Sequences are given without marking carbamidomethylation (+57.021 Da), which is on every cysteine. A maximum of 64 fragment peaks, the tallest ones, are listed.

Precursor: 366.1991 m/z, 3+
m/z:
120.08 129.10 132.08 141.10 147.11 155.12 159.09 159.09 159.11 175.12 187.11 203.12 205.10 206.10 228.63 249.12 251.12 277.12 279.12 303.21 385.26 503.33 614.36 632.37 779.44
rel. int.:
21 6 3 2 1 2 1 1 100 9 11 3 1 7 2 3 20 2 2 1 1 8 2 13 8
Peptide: SVMFESLKR
Posterior probability: 99%
Modified residues: none | Intensity explained: 87% | Bonds covered: 6 of 8 | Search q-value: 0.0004 | Observed mass: 1095.575 Da | Order taken from the database: S1-V2, S6-L7
Assignments: 120.08 = Imm-F, 159.11 = a2, 175.12 = y1, 187.11 = b2, 249.12 = int(FE-CO), 251.12 = int(MF-CO), 277.12 = int(FE), 279.12 = int(MF), 303.21 = y2, 503.33 = y4, 614.36 = y5-H2O, 632.37 = y5, 779.44 = y6

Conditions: The digesting enzyme was trypsin. Fragmentation by HCD; spectra measured on Q Exactive HF.